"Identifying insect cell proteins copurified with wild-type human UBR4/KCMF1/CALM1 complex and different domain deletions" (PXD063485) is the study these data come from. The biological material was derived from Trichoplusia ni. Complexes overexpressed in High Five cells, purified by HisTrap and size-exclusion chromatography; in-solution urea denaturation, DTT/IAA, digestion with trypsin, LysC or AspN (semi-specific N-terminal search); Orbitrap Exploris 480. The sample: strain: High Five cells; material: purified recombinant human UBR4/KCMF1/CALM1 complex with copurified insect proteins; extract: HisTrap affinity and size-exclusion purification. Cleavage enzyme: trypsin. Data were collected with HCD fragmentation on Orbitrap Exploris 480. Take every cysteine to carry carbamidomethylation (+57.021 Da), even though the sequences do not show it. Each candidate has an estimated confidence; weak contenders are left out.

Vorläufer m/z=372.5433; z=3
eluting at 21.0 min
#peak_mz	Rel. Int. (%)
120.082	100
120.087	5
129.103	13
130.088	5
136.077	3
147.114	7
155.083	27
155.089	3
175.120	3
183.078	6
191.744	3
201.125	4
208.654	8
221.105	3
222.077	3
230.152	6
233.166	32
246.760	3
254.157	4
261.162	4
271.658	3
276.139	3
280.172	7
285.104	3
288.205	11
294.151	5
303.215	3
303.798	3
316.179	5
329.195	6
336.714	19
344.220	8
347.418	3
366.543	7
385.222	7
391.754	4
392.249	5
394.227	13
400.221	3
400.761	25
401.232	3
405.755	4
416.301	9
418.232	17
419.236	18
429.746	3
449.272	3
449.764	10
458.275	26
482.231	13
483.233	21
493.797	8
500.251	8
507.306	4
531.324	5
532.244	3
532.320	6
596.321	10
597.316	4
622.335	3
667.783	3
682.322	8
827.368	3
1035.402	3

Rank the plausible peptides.
EADIRDLRK - almost certain, 99%

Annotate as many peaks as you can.
y1 +K = 147.114; y2 +R = 303.215; y3 +L = 416.301; y3 2+ = 208.654; y4 +D = 531.324; y5 2+ +R = 344.220; y6 2+ +I = 400.761; y7 2+ +D = 458.275; y8 2+ +A = 493.797; y1-H2O = 129.103; y1-NH3 = 130.088; y6-H2O 2+ = 391.754; y6-NH3 2+ = 392.249; y7-H2O 2+ = 449.272; y7-NH3 2+ = 449.764; b2-H2O = 183.078; b6-H2O = 682.322; parent-H2O 3+ = 366.543; int. DIR = 385.222; int. DIRD = 500.251

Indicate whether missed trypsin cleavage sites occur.
2 missed, following R5 and R8.

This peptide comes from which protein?
Dynactin subunit 1 (LOC113492373, A0A7E5VBP3), residues 970 to 978.

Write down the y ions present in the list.
y1, y2, y3, y4, y5, y6, y7 and y8.

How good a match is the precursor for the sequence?
-1.3 ppm, based on a calculated m/z of 372.5438.